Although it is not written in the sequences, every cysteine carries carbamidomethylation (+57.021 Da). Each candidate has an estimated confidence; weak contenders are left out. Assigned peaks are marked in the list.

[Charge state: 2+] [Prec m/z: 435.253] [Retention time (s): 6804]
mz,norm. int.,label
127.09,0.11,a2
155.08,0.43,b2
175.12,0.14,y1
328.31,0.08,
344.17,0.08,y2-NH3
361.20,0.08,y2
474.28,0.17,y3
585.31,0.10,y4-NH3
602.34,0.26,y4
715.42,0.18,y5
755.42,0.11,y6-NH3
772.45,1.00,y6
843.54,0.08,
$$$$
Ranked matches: {"PGLQIWR": "99%"}
Intensity explained: 94%
Neutral mass: 868.491 Da
Specificity: one end was not made by the enzyme
Residues whose order the peaks leave open: none

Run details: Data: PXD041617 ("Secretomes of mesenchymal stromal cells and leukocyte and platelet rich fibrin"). The sample was obtained from Homo sapiens. Conditions of this sample: material: L-PRF conditioned medium; extract: conditioned medium, 3 kDa ultrafiltration. The protease used was trypsin. Setup: LTQ Orbitrap Elite, HCD.